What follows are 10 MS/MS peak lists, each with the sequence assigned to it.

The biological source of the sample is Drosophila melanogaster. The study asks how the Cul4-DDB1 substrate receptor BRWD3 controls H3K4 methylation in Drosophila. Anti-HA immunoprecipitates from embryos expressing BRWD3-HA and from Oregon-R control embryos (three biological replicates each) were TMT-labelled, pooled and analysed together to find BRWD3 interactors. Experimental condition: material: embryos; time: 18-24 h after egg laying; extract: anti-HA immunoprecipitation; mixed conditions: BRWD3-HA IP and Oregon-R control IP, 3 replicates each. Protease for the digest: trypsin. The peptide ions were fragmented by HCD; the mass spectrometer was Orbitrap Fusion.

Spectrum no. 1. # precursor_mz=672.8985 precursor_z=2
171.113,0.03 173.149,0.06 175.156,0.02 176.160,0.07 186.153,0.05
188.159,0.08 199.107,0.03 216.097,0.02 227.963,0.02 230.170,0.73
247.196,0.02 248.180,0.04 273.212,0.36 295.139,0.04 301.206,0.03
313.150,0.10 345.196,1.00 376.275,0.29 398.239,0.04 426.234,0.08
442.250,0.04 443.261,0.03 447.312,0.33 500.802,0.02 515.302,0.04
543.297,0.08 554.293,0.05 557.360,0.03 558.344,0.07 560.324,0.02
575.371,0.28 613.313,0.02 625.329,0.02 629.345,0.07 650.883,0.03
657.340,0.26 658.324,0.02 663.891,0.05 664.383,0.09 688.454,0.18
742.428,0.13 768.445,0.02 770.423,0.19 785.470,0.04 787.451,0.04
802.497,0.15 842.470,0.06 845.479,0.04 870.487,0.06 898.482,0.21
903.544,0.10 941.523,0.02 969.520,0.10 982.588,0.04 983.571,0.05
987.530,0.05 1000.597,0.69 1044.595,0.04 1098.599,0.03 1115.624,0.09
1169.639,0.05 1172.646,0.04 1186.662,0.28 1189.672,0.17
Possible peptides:
1) (tmt)-DPTNLQAK(tmt) (confident)
Monoisotopic mass: 1343.7815 Da; Share of listed intensity explained: 76%; Bonds covered: 7 of 7; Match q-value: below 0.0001
Fragment assignments: {"376.275": "y1", "447.312": "y2", "575.371": "y3", "688.454": "y4", "802.497": "y5", "903.544": "y6", "1000.597": "y7", "500.802": "y7^2+", "345.196": "b1", "442.250": "b2", "543.297": "b3", "657.340": "b4", "770.423": "b5", "898.482": "b6", "969.520": "b7", "557.360": "y3-H2O", "558.344": "y3-NH3", "785.470": "y5-NH3", "982.588": "y7-H2O", "983.571": "y7-NH3", "515.302": "a3", "629.345": "a4", "742.428": "a5", "870.487": "a6", "941.523": "a7", "663.891": "precursor-H2O^2+", "664.383": "precursor-NH3^2+", "171.113": "internal-PT-CO", "199.107": "internal-PT", "216.097": "internal-TN", "295.139": "internal-PTN-H2O", "313.150": "internal-PTN", "426.234": "internal-PTNL", "554.293": "internal-PTNLQ", "625.329": "internal-PTNLQA", "230.170": "tag ion"}

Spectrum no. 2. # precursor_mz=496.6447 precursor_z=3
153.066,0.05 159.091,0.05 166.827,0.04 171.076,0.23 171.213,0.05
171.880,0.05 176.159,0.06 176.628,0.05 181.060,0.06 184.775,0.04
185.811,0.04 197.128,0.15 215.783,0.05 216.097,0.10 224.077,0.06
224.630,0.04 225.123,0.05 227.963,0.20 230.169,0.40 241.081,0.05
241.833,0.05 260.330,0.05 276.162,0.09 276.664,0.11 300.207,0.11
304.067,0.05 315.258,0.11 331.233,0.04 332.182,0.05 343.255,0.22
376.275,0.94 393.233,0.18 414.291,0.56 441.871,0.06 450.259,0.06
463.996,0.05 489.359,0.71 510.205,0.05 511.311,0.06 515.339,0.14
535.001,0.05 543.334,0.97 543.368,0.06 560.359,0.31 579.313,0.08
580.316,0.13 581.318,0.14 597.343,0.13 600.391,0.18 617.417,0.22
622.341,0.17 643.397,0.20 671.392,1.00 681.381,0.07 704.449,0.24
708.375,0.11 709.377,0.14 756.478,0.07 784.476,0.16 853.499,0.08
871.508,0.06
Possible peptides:
1) (tmt)-LAEQLSQLK(tmt) (confident)
Monoisotopic mass: 1486.9125 Da; Share of listed intensity explained: 63%; Bonds covered: 8 of 8; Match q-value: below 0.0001
Fragment assignments: {"376.275": "y1", "489.359": "y2", "617.417": "y3", "704.449": "y4", "343.255": "b1", "414.291": "b2", "543.334": "b3", "671.392": "b4", "784.476": "b5", "871.508": "b6", "600.391": "y3-NH3", "853.499": "b6-H2O", "315.258": "a1", "515.339": "a3", "643.397": "a4", "756.478": "a5", "216.097": "internal-SQ", "230.169": "tag ion"}

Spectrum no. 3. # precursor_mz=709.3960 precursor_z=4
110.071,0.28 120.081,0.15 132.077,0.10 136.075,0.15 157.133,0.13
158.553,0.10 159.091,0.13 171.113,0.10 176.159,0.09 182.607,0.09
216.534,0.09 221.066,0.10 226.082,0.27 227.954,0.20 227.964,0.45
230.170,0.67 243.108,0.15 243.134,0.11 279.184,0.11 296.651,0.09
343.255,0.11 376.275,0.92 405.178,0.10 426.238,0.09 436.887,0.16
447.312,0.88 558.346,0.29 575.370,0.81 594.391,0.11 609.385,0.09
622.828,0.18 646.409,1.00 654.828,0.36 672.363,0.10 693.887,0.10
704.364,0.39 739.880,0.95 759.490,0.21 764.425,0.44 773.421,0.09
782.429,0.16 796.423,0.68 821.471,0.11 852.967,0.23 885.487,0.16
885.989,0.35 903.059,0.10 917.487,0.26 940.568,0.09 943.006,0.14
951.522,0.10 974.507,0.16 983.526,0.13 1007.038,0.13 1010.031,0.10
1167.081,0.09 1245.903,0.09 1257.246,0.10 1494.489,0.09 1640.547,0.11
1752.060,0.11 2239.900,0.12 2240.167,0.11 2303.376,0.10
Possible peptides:
1) (tmt)-TNM(ox)EDDK(tmt)VALLENQLAQAK(tmt) (confident)
Monoisotopic mass: 2833.5464 Da; Share of listed intensity explained: 55%; Bonds covered: 12 of 18; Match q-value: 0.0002
Fragment assignments: {"376.275": "y1", "447.312": "y2", "575.370": "y3", "646.409": "y4", "759.490": "y5", "654.828": "b7^2+", "704.364": "b8^2+", "739.880": "b9^2+", "796.423": "b10^2+", "852.967": "b11^2+", "917.487": "b12^2+", "974.507": "b13^2+", "558.346": "y3-NH3", "171.113": "internal-VA", "243.108": "internal-NQ", "243.134": "internal-LE", "230.170": "tag ion"}

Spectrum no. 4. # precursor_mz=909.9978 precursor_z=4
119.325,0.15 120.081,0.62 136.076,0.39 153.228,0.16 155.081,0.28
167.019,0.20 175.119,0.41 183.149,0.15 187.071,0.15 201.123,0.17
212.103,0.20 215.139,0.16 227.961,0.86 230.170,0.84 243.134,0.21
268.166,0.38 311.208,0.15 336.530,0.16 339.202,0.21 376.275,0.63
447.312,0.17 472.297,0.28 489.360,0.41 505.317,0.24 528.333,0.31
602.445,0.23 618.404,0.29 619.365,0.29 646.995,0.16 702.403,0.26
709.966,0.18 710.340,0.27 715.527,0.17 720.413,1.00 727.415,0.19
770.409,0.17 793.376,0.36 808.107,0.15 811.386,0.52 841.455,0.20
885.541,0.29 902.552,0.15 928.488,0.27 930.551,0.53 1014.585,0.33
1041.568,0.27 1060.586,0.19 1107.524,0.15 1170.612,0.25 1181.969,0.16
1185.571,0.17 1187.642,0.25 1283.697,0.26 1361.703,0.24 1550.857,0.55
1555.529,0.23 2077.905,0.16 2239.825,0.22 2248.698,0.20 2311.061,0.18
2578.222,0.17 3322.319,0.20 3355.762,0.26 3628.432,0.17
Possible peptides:
1) (tmt)-EIFTPIQEQTASLQTVAPGLLELSNYILYR (probable)
Monoisotopic mass: 3635.9654 Da; Share of listed intensity explained: 42%; Bonds covered: 13 of 29; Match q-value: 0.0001
Fragment assignments: {"175.119": "y1", "727.415": "y5", "841.455": "y6", "928.488": "y7", "1041.568": "y8", "1170.612": "y9", "1283.697": "y10", "1550.857": "y13", "472.297": "b2", "619.365": "b3", "720.413": "b4", "930.551": "b6", "1187.642": "b8", "702.403": "b4-H2O", "902.552": "a6", "268.166": "internal-VAP", "339.202": "internal-PIQ", "120.081": "immonium F", "136.076": "immonium Y", "230.170": "tag ion"}

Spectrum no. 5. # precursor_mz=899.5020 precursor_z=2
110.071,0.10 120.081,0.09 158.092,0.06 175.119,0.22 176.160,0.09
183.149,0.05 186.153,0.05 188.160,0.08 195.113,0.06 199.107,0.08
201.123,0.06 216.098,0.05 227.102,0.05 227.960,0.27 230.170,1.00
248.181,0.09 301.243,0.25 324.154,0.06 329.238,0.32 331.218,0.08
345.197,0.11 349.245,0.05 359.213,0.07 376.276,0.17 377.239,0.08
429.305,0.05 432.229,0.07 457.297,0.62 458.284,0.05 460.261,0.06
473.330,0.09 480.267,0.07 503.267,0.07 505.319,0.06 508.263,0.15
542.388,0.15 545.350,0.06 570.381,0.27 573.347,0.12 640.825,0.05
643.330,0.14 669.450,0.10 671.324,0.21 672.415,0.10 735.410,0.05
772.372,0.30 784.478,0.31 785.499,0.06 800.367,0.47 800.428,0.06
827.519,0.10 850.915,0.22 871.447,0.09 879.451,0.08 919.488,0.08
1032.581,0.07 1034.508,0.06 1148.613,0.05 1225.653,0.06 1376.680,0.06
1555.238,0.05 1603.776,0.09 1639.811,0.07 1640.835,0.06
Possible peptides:
1) (tmt)-ETLVLDYTEEK(tmt) (probable)
Monoisotopic mass: 1796.9813 Da; Share of listed intensity explained: 22%; Bonds covered: 8 of 10; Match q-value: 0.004
Fragment assignments: {"376.276": "y1", "505.319": "y2", "735.410": "y4", "1225.653": "y8", "359.213": "b1", "460.261": "b2", "573.347": "b3", "672.415": "b4", "785.499": "b5", "331.218": "a1", "545.350": "a3", "230.170": "tag ion"}

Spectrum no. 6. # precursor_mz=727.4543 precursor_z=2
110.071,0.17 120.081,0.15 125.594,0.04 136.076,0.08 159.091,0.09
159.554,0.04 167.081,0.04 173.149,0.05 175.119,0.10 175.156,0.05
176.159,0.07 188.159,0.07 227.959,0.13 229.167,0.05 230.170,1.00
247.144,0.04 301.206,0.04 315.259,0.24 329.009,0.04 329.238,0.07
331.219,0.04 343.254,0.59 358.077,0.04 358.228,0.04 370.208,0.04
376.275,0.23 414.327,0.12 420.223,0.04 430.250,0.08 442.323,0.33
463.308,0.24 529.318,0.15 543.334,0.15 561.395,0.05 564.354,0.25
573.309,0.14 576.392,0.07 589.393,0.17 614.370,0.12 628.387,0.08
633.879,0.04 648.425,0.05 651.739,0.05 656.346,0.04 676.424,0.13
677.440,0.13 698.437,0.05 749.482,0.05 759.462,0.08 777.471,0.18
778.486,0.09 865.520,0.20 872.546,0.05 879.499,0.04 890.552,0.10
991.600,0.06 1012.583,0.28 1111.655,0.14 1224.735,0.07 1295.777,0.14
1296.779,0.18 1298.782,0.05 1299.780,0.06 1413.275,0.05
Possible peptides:
1) (tmt)-LVFSTITSK(tmt) (confident)
Monoisotopic mass: 1452.8958 Da; Share of listed intensity explained: 63%; Bonds covered: 8 of 8; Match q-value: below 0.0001
Fragment assignments: {"376.275": "y1", "463.308": "y2", "564.354": "y3", "677.440": "y4", "778.486": "y5", "865.520": "y6", "1012.583": "y7", "1111.655": "y8", "343.254": "b1", "442.323": "b2", "589.393": "b3", "676.424": "b4", "777.471": "b5", "890.552": "b6", "991.600": "b7", "759.462": "b5-H2O", "872.546": "b6-H2O", "315.259": "a1", "414.327": "a2", "561.395": "a3", "648.425": "a4", "247.144": "internal-VF", "120.081": "immonium F", "230.170": "tag ion"}

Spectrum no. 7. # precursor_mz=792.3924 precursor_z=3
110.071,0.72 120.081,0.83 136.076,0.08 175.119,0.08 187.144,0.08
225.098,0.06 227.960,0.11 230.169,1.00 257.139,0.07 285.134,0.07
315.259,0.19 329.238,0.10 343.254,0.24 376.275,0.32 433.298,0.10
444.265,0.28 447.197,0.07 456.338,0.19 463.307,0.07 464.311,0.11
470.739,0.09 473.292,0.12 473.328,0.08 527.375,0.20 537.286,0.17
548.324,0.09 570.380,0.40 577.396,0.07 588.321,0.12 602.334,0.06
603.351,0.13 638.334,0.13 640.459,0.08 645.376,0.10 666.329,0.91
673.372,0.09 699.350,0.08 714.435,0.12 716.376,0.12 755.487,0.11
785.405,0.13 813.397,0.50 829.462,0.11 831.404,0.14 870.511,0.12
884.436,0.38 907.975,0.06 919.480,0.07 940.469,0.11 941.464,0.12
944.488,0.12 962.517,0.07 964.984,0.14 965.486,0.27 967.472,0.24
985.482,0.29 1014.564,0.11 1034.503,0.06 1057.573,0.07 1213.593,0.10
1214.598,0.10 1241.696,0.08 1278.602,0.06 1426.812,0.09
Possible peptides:
1) (tmt)-GSYEFATIDQDK(tmt)DHFGS (confident)
Monoisotopic mass: 2374.1483 Da; Share of listed intensity explained: 55%; Bonds covered: 9 of 16; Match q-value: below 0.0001
Fragment assignments: {"447.197": "y4", "919.480": "y6", "1034.503": "y7", "537.286": "b3", "666.329": "b4", "813.397": "b5", "884.436": "b6", "985.482": "b7", "1213.593": "b9", "964.984": "b13^2+", "967.472": "b7-H2O", "638.334": "a4", "785.405": "a5", "588.321": "internal-DK(tmt)D", "716.376": "internal-DQDK(tmt)", "110.071": "immonium H", "120.081": "immonium F", "136.076": "immonium Y", "230.169": "tag ion", "965.486": "b13^2+ isotope", "1214.598": "b9 isotope"}

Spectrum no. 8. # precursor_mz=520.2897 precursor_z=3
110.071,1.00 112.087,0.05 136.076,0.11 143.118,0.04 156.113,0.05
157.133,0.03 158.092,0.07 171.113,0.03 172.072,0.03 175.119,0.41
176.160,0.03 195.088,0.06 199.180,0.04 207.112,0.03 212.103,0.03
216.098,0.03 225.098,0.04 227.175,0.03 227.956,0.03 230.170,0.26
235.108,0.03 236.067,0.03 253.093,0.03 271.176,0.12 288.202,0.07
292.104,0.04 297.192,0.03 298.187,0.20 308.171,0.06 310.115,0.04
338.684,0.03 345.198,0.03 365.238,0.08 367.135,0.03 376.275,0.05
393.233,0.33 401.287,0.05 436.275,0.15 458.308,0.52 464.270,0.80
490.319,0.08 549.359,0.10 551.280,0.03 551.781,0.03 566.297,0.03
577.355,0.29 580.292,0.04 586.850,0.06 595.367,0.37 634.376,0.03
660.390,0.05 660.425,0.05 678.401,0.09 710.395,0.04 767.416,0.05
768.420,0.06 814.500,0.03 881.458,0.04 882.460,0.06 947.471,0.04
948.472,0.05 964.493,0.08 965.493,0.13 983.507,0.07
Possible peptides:
1) (tmt)-YAITNGDHGIIR (confident)
Monoisotopic mass: 1557.8466 Da; Share of listed intensity explained: 85%; Bonds covered: 11 of 11; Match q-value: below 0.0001
Fragment assignments: {"175.119": "y1", "288.202": "y2", "401.287": "y3", "458.308": "y4", "595.367": "y5", "298.187": "y5^2+", "710.395": "y6", "767.416": "y7", "881.458": "y8", "393.233": "b1", "464.270": "b2", "577.355": "b3", "678.401": "b4", "964.493": "b7", "551.280": "b8^2+", "158.092": "y1-NH3", "271.176": "y2-NH3", "660.390": "b4-H2O", "947.471": "b7-NH3", "365.238": "a1", "436.275": "a2", "549.359": "a3", "143.118": "internal-GI-CO", "171.113": "internal-GI", "172.072": "internal-NG", "195.088": "internal-HG", "199.180": "internal-II-CO", "216.098": "internal-TN", "225.098": "internal-DH-CO", "227.175": "internal-II", "253.093": "internal-DH", "308.171": "internal-HGI", "310.115": "internal-GDH", "367.135": "internal-GDHG", "110.071": "immonium H", "112.087": "immonium R-NH3", "136.076": "immonium Y", "230.170": "tag ion", "551.781": "b8^2+ isotope", "948.472": "b7-NH3 isotope"}

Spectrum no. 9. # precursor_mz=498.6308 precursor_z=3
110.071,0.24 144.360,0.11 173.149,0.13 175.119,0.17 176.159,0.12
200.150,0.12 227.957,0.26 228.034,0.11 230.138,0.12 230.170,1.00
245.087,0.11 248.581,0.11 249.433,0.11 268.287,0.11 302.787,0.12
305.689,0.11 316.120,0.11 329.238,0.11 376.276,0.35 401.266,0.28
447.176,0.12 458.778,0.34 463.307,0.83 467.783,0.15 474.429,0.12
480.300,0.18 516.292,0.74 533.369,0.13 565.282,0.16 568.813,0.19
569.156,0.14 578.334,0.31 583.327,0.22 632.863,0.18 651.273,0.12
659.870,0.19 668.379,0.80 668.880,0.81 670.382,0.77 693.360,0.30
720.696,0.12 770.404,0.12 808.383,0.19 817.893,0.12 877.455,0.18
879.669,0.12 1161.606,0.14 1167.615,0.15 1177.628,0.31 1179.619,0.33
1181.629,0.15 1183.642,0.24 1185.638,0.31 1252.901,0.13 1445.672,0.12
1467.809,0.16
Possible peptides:
1) (tmt)-VK(tmt)DDDSK(tmt) (confident)
Monoisotopic mass: 1492.8706 Da; Share of listed intensity explained: 34%; Bonds covered: 6 of 6; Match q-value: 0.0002
Fragment assignments: {"376.276": "y1", "463.307": "y2", "578.334": "y3", "693.360": "y4", "808.383": "y5", "583.327": "y6^2+", "329.238": "b1", "401.266": "b3^2+", "458.778": "b4^2+", "516.292": "b5^2+", "230.170": "tag ion"}

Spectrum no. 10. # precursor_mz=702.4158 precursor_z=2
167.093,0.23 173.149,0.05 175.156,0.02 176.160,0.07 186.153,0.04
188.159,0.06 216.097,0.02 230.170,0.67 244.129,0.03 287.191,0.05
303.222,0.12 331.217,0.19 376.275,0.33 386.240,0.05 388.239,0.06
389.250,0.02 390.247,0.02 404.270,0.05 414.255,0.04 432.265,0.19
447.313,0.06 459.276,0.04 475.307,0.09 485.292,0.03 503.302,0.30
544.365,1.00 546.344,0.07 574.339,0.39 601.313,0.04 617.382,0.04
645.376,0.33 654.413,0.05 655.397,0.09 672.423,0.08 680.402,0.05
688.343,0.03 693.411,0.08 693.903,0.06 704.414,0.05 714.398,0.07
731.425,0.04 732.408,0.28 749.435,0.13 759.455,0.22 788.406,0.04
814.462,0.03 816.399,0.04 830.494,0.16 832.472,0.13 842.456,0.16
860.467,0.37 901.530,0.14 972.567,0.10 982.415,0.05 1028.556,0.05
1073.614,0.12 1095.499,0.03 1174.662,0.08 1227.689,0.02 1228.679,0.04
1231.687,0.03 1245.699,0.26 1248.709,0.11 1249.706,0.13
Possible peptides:
1) (tmt)-TTAAASQPAK(tmt) (confident)
Monoisotopic mass: 1402.8186 Da; Share of listed intensity explained: 76%; Bonds covered: 9 of 9; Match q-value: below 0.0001
Fragment assignments: {"376.275": "y1", "447.313": "y2", "544.365": "y3", "672.423": "y4", "759.455": "y5", "830.494": "y6", "901.530": "y7", "972.567": "y8", "1073.614": "y9", "331.217": "b1", "432.265": "b2", "503.302": "b3", "574.339": "b4", "645.376": "b5", "732.408": "b6", "860.467": "b7", "1028.556": "b9", "654.413": "y4-H2O", "655.397": "y4-NH3", "414.255": "b2-H2O", "485.292": "b3-H2O", "714.398": "b6-H2O", "842.456": "b7-H2O", "303.222": "a1", "404.270": "a2", "475.307": "a3", "546.344": "a4", "617.382": "a5", "704.414": "a6", "832.472": "a7", "693.411": "precursor-H2O^2+", "693.903": "precursor-NH3^2+", "216.097": "internal-SQ", "244.129": "internal-TAA", "230.170": "tag ion"}